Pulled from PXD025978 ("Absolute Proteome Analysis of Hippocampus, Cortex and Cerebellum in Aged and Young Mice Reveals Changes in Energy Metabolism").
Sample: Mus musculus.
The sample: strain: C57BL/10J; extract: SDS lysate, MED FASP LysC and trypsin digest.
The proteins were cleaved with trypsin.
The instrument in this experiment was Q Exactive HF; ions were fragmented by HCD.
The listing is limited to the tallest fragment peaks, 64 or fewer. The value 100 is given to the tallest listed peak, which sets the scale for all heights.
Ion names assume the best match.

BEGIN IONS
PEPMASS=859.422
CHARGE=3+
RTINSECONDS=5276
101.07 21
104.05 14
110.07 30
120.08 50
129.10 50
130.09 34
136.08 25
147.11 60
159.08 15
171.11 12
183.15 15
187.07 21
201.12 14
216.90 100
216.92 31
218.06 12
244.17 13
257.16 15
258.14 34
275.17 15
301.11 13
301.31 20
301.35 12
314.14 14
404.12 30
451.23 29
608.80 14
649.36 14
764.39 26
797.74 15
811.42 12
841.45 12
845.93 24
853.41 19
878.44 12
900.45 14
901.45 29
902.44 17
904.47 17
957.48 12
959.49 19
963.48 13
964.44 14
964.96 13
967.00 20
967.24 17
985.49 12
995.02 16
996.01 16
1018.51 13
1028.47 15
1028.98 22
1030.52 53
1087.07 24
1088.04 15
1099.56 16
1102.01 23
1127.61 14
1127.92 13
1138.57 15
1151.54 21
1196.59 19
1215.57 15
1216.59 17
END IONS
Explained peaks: 147.11 -> y1 +K, 275.17 -> y2 +Q, 649.36 -> y5 +QFV, 764.39 -> y6 +D, 901.45 -> y7 +H, 451.23 -> y7 2+, 1216.59 -> y10 +DSI, 608.80 -> y10 2+, 959.49 -> y16 2+, 995.02 -> y17 2+ +A, 1030.52 -> y18 2+ +A, 1087.07 -> y19 2+ +I, 1138.57 -> y20 2+ +C, 187.07 -> b2 +GE, 301.11 -> b3 +N, 404.12 -> b4 +C, 985.49 -> b10, 964.44 -> b18 2+, 1028.47 -> b19 2+ +Q, 1102.01 -> b20 2+ +F, 1151.54 -> b21 2+ +V, 1215.57 -> b22 2+ +Q, 129.10 -> y1-H2O, 130.09 -> y1-NH3, 257.16 -> y2-H2O, 258.14 -> y2-NH3, 159.08 -> a2, 853.41 -> p-H2O 3+, 201.12 -> internal-SI, 218.06 -> internal-NC, 101.07 -> immonium Q, 110.07 -> immonium H, 120.08 -> immonium F, 1028.98 -> b19 2+ M+1
Putative peptide: GENCIAAGRLFVEDSIHDQFVQK (firm)
Elemental formula: C112H174N32O36S | Theoretical neutral mass: 2575.2489 Da | Explained intensity: 59% | Cleavages seen: 15 of 22 | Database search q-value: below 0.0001 | Protein: Cytosolic 10-formyltetrahydrofolate dehydrogenase (Aldh1l1, Q8R0Y6) | Location: 704-726 | Species: Mus musculus | Precursor neutral mass: 2575.244 Da | Residues the ladder does not order: G1-E2, G8-L10, F11-E13, D14-I16